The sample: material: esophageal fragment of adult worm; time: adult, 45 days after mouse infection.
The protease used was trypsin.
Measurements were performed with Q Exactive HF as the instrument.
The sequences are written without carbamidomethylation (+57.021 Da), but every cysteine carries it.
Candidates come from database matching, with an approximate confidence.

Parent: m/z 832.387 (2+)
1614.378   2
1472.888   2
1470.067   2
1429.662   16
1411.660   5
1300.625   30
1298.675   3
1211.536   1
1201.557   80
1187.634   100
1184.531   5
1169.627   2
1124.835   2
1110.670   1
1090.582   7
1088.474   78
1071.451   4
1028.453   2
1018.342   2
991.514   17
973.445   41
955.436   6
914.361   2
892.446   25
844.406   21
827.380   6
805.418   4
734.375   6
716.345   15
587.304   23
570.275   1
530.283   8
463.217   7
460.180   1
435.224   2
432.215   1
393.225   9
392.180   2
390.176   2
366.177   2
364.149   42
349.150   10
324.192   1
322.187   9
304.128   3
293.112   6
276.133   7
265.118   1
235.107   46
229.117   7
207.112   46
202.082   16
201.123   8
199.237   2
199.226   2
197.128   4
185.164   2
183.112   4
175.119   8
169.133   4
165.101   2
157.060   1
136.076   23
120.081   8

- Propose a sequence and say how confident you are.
  AYEVLDEQEGHAFR (99%)

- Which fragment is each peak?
  - 120.081: imm(F)
- 136.076: imm(Y)
- 175.119: y1+
- 201.123: int(EV-CO)
- 207.112: a2+
- 229.117: int(EV)
- 235.107: b2+
- 265.118: int(YE-CO)
- 293.112: int(YE)
- 322.187: y2+
- 364.149: b3+
- 392.180: int(YEV)
- 393.225: y3+
- 435.224: a4+
- 463.217: b4+
- 530.283: y4+
- 570.275: y5-NH3+
- 587.304: y5+
- 716.345: y6+
- 827.380: y7-NH3+
- 844.406: y7+
- 955.436: y8-H2O+
- 973.445: y8+
- 1071.451: y9-NH3+
- 1088.474: y9+
- 1184.531: y10-NH3+
- 1201.557: y10+
- 1300.625: y11+
- 1411.660: y12-H2O+
- 1429.662: y12+
Another precursor seems to contribute: SNFQPVVSASTANVSR, 2+, precursor 832.42. Ions: b2+ 202.082, b3+ 349.150, y7+ 734.375, y8+ 805.418, y9+ 892.446, y10+ 991.514, y11+ 1090.582, y12+ 1187.634